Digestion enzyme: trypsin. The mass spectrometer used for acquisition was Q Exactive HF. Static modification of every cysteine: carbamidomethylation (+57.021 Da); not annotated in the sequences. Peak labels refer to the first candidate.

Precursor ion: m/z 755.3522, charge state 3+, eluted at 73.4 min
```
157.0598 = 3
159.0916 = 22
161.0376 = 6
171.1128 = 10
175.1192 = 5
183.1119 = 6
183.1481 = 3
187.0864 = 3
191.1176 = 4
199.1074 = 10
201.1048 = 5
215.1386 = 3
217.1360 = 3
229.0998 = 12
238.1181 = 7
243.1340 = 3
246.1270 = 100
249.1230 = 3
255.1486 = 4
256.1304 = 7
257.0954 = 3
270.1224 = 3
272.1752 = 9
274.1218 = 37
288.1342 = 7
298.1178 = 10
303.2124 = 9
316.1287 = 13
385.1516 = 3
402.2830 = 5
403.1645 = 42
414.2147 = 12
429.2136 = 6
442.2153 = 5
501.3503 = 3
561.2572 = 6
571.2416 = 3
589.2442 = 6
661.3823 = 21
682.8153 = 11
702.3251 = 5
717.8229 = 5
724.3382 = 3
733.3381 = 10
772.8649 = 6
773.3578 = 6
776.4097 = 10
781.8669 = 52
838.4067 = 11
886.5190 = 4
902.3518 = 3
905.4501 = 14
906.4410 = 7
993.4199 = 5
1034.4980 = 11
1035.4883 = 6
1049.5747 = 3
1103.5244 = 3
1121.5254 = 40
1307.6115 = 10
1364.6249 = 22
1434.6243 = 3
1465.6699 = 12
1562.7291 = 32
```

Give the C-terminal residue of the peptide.
Lysine (K)

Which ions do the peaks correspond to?
- y2, 303.2124
- y3, 402.2830
- y4, 501.3503
- y5, 661.3823
- y6, 776.4097
- y7, 905.4501
- y8, 1034.4980
- y9, 1121.5254
- y10, 1307.6115
- y11, 1364.6249
- y11^2, 682.8153
- y12, 1465.6699
- y12^2, 733.3381
- y13, 1562.7291
- y13^2, 781.8669
- y14^2, 838.4067
- b2, 274.1218
- b3, 403.1645
- b4, 589.2442
- b5, 702.3251
- y9-18, 1103.5244
- y12-18^2, 724.3382
- y13-18^2, 772.8649
- y13-17^2, 773.3578
- b3-18, 385.1516
- a2, 246.1270
- internal PT-28, 171.1128
- internal PT, 199.1074
- internal LE-28, 215.1386
- internal PTG-18, 238.1181
- internal LE, 243.1340
- internal PTG, 256.1304
- internal EW-28, 288.1342
- internal EW-18, 298.1178
- internal EW, 316.1287
- internal LEW, 429.2136
- immonium W, 159.0916

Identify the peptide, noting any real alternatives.
CLEWLPTGWSEEDCVVRK, 99%

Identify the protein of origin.
C-type lectin domain-containing protein (DPMN_120868, A0A9D4GPR0), residues 192 to 209.